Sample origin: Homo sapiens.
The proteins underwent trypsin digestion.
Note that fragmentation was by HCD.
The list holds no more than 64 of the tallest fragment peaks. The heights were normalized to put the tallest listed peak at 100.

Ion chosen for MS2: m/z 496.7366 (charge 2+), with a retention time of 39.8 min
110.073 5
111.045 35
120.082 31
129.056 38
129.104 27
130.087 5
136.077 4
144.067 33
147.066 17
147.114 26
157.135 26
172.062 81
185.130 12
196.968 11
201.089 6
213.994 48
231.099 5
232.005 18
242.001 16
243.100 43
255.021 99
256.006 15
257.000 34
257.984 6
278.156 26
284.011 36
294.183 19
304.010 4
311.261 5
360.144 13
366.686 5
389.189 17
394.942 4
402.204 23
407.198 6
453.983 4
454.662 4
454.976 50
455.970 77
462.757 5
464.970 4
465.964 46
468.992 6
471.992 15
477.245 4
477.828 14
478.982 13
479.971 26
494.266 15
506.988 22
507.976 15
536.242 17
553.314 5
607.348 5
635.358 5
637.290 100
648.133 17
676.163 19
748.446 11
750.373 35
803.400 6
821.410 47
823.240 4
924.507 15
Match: (+42.01)-EALTEEMK
Confidence in the match: 99%
Mods: acetylation on the N-terminus; Elemental formula: C41H69N9O17S; Theoretical neutral mass: 991.4532 Da; Precursor error: +5.5 ppm; Neutral mass: 991.459 Da
Peak assignments: 147.114 y1; 278.156 y2; 407.198 y3; 536.242 y4; 637.290 y5; 750.373 y6; 821.410 y7; 172.062 b1; 243.100 b2; 129.104 y1-H2O; 130.087 y1-NH3; 389.189 y3-H2O; 366.686 y6-H2O++; 803.400 y7-H2O; 402.204 y7-H2O++; 144.067 a1; 360.144 int. TEE